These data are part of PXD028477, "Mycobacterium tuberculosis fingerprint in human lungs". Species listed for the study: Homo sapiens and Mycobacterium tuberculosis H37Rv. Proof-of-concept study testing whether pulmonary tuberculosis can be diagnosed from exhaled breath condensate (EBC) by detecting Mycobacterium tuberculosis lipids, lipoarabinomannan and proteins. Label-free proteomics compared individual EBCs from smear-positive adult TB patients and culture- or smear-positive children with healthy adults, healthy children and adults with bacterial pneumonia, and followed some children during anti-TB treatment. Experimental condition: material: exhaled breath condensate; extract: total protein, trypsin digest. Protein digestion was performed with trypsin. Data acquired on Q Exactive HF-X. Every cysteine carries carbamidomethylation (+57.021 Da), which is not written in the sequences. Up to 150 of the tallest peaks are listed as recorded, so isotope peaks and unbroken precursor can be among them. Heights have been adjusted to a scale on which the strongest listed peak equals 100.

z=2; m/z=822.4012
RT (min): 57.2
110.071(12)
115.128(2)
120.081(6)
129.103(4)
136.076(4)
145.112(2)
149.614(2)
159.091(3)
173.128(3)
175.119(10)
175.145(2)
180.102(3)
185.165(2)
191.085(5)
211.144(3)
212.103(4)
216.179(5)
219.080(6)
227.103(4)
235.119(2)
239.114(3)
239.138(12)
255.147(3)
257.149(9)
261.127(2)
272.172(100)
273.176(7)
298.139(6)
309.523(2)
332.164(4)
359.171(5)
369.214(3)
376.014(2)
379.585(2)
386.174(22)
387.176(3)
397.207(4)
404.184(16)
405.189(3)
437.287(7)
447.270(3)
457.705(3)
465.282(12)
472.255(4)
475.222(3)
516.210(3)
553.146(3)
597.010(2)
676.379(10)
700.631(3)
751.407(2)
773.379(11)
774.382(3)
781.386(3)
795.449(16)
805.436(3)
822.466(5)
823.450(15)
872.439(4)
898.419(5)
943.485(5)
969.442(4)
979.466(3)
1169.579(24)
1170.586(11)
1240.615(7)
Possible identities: {"(+42.01)-TIM(+15.99)APEAVGESLDPR": "99%"}
Modified residues: acetylation on the N-terminus and oxidation on M3
Chemical formula: C69H114N18O26S
Mass error: +0.4 ppm
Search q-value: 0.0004
Residues the ladder does not order: T1-I2, P5-E6, G9-D13
Fragment matches: [(175.119, "y1"), (272.172, "y2"), (773.379, "y7"), (872.439, "y8"), (943.485, "y9"), (1169.579, "y11"), (1240.615, "y12"), (257.149, "b2"), (404.184, "b3"), (475.222, "b4"), (255.147, "y2-NH3"), (239.138, "b2-H2O"), (386.174, "b3-H2O"), (191.085, "M(+15.99)A-CO internal"), (219.080, "M(+15.99)A internal"), (227.103, "PE internal"), (261.127, "IM(+15.99) internal"), (298.139, "APE internal"), (332.164, "IM(+15.99)A internal"), (397.207, "PEAV internal"), (273.176, "y2 iso1"), (387.176, "b3-H2O iso1"), (405.189, "b3 iso1"), (774.382, "y7 iso1"), (1170.586, "y11 iso1")]